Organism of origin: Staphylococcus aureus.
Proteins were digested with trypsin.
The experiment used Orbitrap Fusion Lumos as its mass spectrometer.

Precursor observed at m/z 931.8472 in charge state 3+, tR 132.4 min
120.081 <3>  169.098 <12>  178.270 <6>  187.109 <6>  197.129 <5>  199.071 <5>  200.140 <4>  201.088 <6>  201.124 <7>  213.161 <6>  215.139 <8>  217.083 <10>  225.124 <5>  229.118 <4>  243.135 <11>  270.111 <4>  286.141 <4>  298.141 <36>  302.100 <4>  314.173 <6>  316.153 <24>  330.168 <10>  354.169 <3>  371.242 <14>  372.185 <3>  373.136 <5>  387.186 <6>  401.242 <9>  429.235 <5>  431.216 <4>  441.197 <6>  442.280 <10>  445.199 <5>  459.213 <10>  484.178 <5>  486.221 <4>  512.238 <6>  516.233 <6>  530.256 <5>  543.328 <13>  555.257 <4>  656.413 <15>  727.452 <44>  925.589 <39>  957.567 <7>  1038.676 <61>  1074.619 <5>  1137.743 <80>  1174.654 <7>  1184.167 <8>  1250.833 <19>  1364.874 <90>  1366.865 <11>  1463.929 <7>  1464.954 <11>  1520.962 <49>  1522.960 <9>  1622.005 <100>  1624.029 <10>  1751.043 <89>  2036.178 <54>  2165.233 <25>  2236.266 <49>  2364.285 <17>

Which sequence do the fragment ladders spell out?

The precursor is at m/z 931.8472, its charge is 3+, and its neutral mass is 2792.520 Da.

y ions: C-terminus first, starting mass water plus a proton (19.018):
y 371.242: +352.224 = an unresolved gap
y 442.280: +71.038 = A
y 543.328: +101.048 = T
y 656.413: +113.085 = L/I
y 727.452: +71.039 = A
y 925.589: +198.137 = a gap consistent with V + V
y 1038.676: +113.087 = L/I
y 1137.743: +99.067 = V
y 1250.833: +113.090 = L/I
y 1364.874: +114.041 = N
y 1463.929: +99.055 = V
y 1520.962: +57.033 = G
y 1622.005: +101.043 = T
y 1751.043: +129.038 = E
y 2036.178: +285.135 = possibly E + R, or V + W (order not shown)
y 2165.233: +129.055 = E
y 2236.266: +71.033 = A
Interval from the last y ion to the full peptide (MH+): 557.26 = an unresolved gap

b ladder, starting at 1.007 for a proton, read from the N-terminus:
b2 187.109: +186.102 = possibly S + V (order not shown)
b3 316.153: +129.044 = E
b4 429.235: +113.082 = L/I

From b 429.235, y 2236.266 and the neutral mass: 129.03 = E

Sequence with mass gaps: {186.102}ELEAE{285.135}ETGVNLVL{198.137}ALTA{352.224}. L = Leu or Ile.

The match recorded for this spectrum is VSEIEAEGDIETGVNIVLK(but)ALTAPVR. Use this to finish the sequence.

VS accounts for the 186.102 gap (calc. 186.100).
GDI accounts for the 285.135 gap (calc. 285.132).
K(but) accounts for the 198.137 gap (calc. 198.137).
PVR accounts for the 352.224 gap (calc. 352.222).
Total: 2792.517 Da calculated, 2792.520 Da from the precursor.

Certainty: highly likely
Fragment ions: {"y15": 1622.005, "y12": 1364.874, "y16": 1751.043, "y10": 1137.743, "y9": 1038.676, "y19": 2036.178, "y21": 2236.266, "y14": 1520.962, "y7": 727.452, "y8": 925.589, "b3-H2O": 298.141, "y20": 2165.233, "b3": 316.153, "y11": 1250.833, "y6": 656.413, "y3": 371.242, "y5": 543.328, "b2-H2O": 169.098, "int(EI)": 243.135, "int(SEI)": 330.168, "int(SE)": 217.083, "y4": 442.280, "int(SEIE)": 459.213, "a4": 401.242, "int(LT)": 215.139, "int(DI-CO)": 201.124, "y13": 1463.929, "y22-NH3^2": 1174.654, "int(EA)": 201.088, "int(IEA)": 314.173, "b2": 187.109, "int(IV)": 213.161, "b4": 429.235, "int(AEGD)": 373.136, "int(SE-H2O)": 199.071, "int(PV)": 197.129, "int(EI-H2O)": 225.124, "int(DI)": 229.118, "int(EGD)": 302.100, "int(GDI)": 286.141}